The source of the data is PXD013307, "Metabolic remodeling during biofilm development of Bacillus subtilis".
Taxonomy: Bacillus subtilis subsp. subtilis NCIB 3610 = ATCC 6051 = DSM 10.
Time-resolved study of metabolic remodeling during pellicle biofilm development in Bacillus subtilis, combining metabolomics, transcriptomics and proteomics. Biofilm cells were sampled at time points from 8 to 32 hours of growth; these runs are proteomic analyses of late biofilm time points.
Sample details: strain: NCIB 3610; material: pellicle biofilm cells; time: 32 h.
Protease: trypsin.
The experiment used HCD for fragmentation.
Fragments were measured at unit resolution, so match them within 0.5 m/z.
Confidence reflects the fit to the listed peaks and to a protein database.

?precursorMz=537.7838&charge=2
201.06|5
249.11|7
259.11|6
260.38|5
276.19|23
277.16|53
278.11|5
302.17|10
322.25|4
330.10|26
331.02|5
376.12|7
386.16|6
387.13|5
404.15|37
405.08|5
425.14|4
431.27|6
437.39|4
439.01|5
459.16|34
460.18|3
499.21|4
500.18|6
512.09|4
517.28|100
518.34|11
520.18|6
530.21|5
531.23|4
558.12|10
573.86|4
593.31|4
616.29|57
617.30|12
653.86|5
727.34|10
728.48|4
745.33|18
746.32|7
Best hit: (-17.03)-QAFEVLQTR
Probability: 99%
Chemical formula: C48H75N13O15; Explained intensity: 73%; Bond coverage: 5 of 8; Organism: Bacillus subtilis; Observed mass: 1073.553 Da
Marked peaks: 276.19 is y2, 302.17 is a3, 330.10 is b3, 386.16 is y3-H2O, 404.15 is y3, 405.08 is y3 isotope, 459.16 is b4, 460.18 is b4 isotope, 499.21 is y4-H2O, 500.18 is y4-NH3, 517.28 is y4, 518.34 is y4 isotope, 530.21 is a5, 558.12 is b5, 616.29 is y5, 617.30 is y5 isotope, 727.34 is y6-H2O, 728.48 is y6-H2O isotope, 745.33 is y6, 746.32 is y6 isotope